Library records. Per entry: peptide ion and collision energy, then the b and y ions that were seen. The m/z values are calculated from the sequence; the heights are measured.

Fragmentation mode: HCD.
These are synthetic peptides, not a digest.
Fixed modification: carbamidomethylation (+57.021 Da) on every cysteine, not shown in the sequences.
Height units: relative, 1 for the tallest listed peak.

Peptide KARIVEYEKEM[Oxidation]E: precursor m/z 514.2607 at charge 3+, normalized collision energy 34
706.8400 | 1.000 <y11++>
148.0604 | 0.602 <y1>
552.2334 | 0.423 <y4>
681.2760 | 0.387 <y5>
295.0958 | 0.333 <y2>
844.3393 | 0.326 <y6>
349.2214 | 0.301 <b6++>
284.7001 | 0.224 <b5++>
623.8431 | 0.223 <b10++>
989.5414 | 0.176 <b8>
430.7531 | 0.160 <b7++>
495.2744 | 0.158 <b8++>
568.3929 | 0.147 <b5>
671.3214 | 0.129 <y10++>
422.6733 | 0.119 <y6++>
973.3819 | 0.097 <y7>
559.3218 | 0.086 <b9++>
424.1384 | 0.081 <y3>
469.3245 | 0.069 <b4>
356.2405 | 0.068 <b3>
860.4988 | 0.063 <b7>
235.1659 | 0.050 <b4++>
178.6239 | 0.017 <b3++>

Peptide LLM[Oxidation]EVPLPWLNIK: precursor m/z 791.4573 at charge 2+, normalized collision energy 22
980.5928 | 1.000 <y8>
602.3218 | 0.567 <b5>
503.2534 | 0.148 <b4>
678.3732 | 0.117 <y11++>
770.4559 | 0.112 <y6>
1208.7037 | 0.060 <y10>
812.4586 | 0.051 <b7>
374.2108 | 0.047 <b3>
1079.6611 | 0.046 <y9>
734.9153 | 0.019 <y12++>
487.3239 | 0.014 <y4>
227.1754 | 0.013 <b2>
699.3746 | 0.012 <b6>
1355.7391 | 0.012 <y11>
883.5400 | 0.011 <y7>
147.1128 | 0.010 <y1>
260.1969 | 0.008 <y2>
1095.5907 | 0.008 <b9>
1435.8018 | 0.005 <b12>
673.4032 | 0.004 <y5>
1322.7177 | 0.003 <b11>
909.5114 | 0.003 <b8>
490.8000 | 0.001 <y8++>
540.3342 | 0.001 <y9++>

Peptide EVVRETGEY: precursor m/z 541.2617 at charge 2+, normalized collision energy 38
182.0812 | 1.000 <y1>
900.4421 | 0.510 <b8>
853.4050 | 0.446 <y7>
771.3995 | 0.280 <b7>
754.3366 | 0.172 <y6>
229.1183 | 0.100 <b2>
484.2878 | 0.083 <b4>
714.3781 | 0.056 <b6>
613.3304 | 0.056 <b5>
952.4734 | 0.033 <y8>
368.1452 | 0.011 <y3>
328.1867 | 0.009 <b3>

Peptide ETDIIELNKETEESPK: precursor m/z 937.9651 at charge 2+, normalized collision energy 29
1303.6376 | 1.000 <y11>
346.1245 | 0.849 <b3>
244.1656 | 0.837 <y2>
1174.5950 | 0.695 <y10>
1416.7217 | 0.660 <y12>
1061.5110 | 0.653 <y9>
459.2086 | 0.637 <b4>
331.1976 | 0.388 <y3>
765.4065 | 0.375 <y13++>
708.8644 | 0.347 <y12++>
947.4680 | 0.274 <y8>
819.3730 | 0.254 <y7>
822.9200 | 0.252 <y14++>
690.3304 | 0.251 <y6>
701.3352 | 0.229 <b6>
572.2926 | 0.227 <b5>
652.3224 | 0.209 <y11++>
460.2402 | 0.181 <y4>
1286.6475 | 0.166 <b11>
873.4438 | 0.154 <y15++>
814.4193 | 0.129 <b7>
589.2828 | 0.117 <y5>
1631.7646 | 0.111 <b14>
147.1128 | 0.077 <y1>
1415.6901 | 0.069 <b12>
1529.8058 | 0.069 <y13>
587.8011 | 0.066 <y10++>
1544.7327 | 0.066 <b13>
1185.5997 | 0.065 <b10>
231.0975 | 0.058 <b2>
1644.8326 | 0.045 <y14>
643.8273 | 0.035 <b11++>
928.4622 | 0.031 <b8>

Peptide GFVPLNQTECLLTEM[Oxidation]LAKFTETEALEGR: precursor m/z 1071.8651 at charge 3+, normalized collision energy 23
1455.7148 | 1.000 <y25++>
205.0972 | 0.478 <b2>
304.1656 | 0.393 <b3>
1350.6464 | 0.209 <y23++>
1229.5956 | 0.193 <y21++>
1293.6249 | 0.126 <y22++>
1179.0718 | 0.120 <y20++>
1152.5531 | 0.097 <y10>
1114.5505 | 0.085 <y19++>
1034.5352 | 0.085 <y18++>
401.2183 | 0.085 <b4>
921.4511 | 0.082 <y16++>
1005.4847 | 0.066 <y9>
1407.1885 | 0.057 <y24++>
514.3024 | 0.056 <b5>
628.3453 | 0.051 <b6>
756.4039 | 0.051 <b7>
232.1404 | 0.044 <y2>
806.4060 | 0.042 <y14++>
857.4516 | 0.035 <b8>
904.4371 | 0.035 <y8>
175.1190 | 0.032 <y1>
640.8277 | 0.029 <y11++>
775.3945 | 0.029 <y7>
977.9932 | 0.025 <y17++>
361.1830 | 0.022 <y3>

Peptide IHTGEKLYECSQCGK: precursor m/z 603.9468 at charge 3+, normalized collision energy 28
780.3451 | 1.000 <y13++>
251.1503 | 0.528 <b2>
147.1128 | 0.200 <y1>
729.8212 | 0.186 <y12++>
1031.3921 | 0.184 <y8>
739.2862 | 0.172 <y6>
868.3287 | 0.129 <y7>
364.1649 | 0.113 <y3>
848.8745 | 0.083 <y14++>
204.1343 | 0.082 <y2>
352.1979 | 0.072 <b3>
636.7892 | 0.069 <y10++>
579.2555 | 0.069 <y5>
1144.4762 | 0.061 <y9>
516.1997 | 0.042 <y8++>
471.7558 | 0.032 <b8++>
723.8377 | 0.030 <b12++>
832.3638 | 0.027 <b14++>
370.1467 | 0.026 <y6++>
666.3569 | 0.023 <b6>
538.2620 | 0.022 <b5>
616.2924 | 0.022 <b10++>
492.2235 | 0.021 <y4>

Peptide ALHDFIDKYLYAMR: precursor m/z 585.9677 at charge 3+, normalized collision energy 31
540.2599 | 1.000 <y4>
653.3439 | 0.812 <y5>
816.4073 | 0.488 <y6>
786.3874 | 0.296 <y12++>
717.8579 | 0.244 <y11++>
377.1966 | 0.235 <y3>
584.2827 | 0.215 <b5>
322.1874 | 0.204 <b3>
697.3668 | 0.174 <b6>
812.3937 | 0.162 <b7>
437.2143 | 0.132 <b4>
940.4887 | 0.114 <b8>
175.1190 | 0.110 <y1>
1059.5292 | 0.079 <y8>
660.3445 | 0.076 <y10++>
472.7548 | 0.075 <y7++>
608.8217 | 0.070 <b10++>
944.5023 | 0.065 <y7>
306.1594 | 0.052 <y2>
530.2682 | 0.046 <y8++>
185.1284 | 0.039 <b2>
470.7480 | 0.022 <b8++>
408.7073 | 0.021 <y6++>
1172.6133 | 0.019 <y9>
1103.5520 | 0.016 <b9>